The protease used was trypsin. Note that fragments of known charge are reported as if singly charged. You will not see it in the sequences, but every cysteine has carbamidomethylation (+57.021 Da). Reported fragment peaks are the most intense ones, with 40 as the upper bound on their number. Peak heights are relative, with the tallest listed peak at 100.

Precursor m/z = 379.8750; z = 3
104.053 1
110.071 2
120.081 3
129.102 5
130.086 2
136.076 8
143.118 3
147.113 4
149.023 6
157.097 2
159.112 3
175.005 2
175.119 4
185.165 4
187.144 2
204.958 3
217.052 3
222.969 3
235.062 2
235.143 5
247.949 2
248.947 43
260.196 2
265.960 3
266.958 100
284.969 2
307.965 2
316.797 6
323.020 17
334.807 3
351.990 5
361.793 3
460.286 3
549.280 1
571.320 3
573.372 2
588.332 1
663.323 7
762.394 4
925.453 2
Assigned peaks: immonium M = 104.053, immonium Y = 136.076, y1 = 175.119, a2 = 185.165, y4 = 549.280, b5-18 = 571.320, y5 = 663.323, y6 = 762.394, y7 = 925.453
Top candidate: IVYVNKMDR (90%)
Mods: none
Cleavages seen: 5 of 8
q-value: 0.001
Observed mass: 1136.603 Da
Order taken from the database: I1-V2, K6-D8